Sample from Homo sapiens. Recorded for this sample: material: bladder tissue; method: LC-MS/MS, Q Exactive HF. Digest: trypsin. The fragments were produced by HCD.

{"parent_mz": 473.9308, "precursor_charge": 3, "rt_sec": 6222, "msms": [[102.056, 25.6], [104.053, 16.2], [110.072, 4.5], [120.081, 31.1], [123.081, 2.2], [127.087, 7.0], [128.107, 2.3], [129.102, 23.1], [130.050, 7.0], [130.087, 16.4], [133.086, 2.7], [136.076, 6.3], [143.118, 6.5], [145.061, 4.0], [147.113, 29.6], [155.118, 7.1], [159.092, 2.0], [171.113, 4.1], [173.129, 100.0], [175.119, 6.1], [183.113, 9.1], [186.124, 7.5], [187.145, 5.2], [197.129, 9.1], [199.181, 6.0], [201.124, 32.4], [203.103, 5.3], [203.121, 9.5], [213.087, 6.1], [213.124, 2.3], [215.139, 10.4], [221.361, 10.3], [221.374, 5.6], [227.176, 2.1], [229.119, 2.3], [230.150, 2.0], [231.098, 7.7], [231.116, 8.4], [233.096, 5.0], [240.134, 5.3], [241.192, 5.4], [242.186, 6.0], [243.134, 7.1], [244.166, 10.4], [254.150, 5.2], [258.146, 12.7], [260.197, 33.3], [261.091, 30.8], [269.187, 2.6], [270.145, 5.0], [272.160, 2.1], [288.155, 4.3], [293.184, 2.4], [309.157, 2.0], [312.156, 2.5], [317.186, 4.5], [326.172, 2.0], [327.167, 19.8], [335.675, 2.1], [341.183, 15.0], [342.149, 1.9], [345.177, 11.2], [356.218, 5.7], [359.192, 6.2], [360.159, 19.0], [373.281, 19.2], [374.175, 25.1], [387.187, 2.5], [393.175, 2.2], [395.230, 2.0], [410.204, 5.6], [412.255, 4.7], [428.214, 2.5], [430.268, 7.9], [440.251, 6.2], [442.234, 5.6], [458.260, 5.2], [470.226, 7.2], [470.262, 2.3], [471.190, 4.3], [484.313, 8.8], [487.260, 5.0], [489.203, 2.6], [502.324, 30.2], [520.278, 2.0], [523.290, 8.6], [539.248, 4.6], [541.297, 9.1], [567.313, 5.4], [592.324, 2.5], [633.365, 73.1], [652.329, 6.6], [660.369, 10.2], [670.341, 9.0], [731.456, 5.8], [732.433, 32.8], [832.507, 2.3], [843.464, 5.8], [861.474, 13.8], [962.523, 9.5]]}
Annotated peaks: {"E immonium": 102.056, "M immonium": 104.053, "y1-H2O+": 129.102, "y1-NH3+": 130.087, "int. GL-CO": 143.118, "int. SG": 145.061, "y1+": 147.113, "int. GL": 171.113, "a2+": 173.129, "b2-H2O+": 183.113, "y3++": 187.145, "int. LT-H2O": 197.129, "int. IL-CO": 199.181, "b2+": 201.124, "int. TE-CO": 203.103, "int. VM-CO": 203.121, "int. TE-H2O": 213.087, "int. LT": 215.139, "int. IL": 227.176, "int. EV": 229.119, "int. TE": 231.098, "int. VM": 231.116, "int. ME-CO": 233.096, "int. LSG-H2O": 240.134, "y2-H2O+": 242.186, "int. EI": 243.134, "int. GLT-H2O": 254.150, "int. LSG": 258.146, "y2+": 260.197, "int. ME": 261.091, "b3-H2O+": 270.145, "int. GLT": 272.160, "b3+": 288.155, "y5++": 317.186, "b4-H2O+": 327.167, "int. EVM-H2O": 342.149, "b4+": 345.177, "int. EIL": 356.218, "int. SGLT": 359.192, "int. EVM": 360.159, "y3+": 373.281, "int. MEI": 374.175, "a5+": 430.268, "b5-H2O+": 440.251, "b5+": 458.260, "y4-H2O+": 484.313, "int. MEIL": 487.260, "int. EVME": 489.203, "y4+": 502.324, "b6-H2O+": 541.297, "y5+": 633.365, "b7-H2O+": 670.341, "y6+": 732.433, "y7-H2O+": 843.464, "y7+": 861.474, "y8+": 962.523}
Peptide matches:
* SLSGLTEVMEILK	0.99
Modifications: none; Formula: C62H110N14O21S; Theoretical neutral mass: 1418.7691 Da; Precursor error: +1.1 ppm; Explained intensity: 77%; Observed mass: 1418.771 Da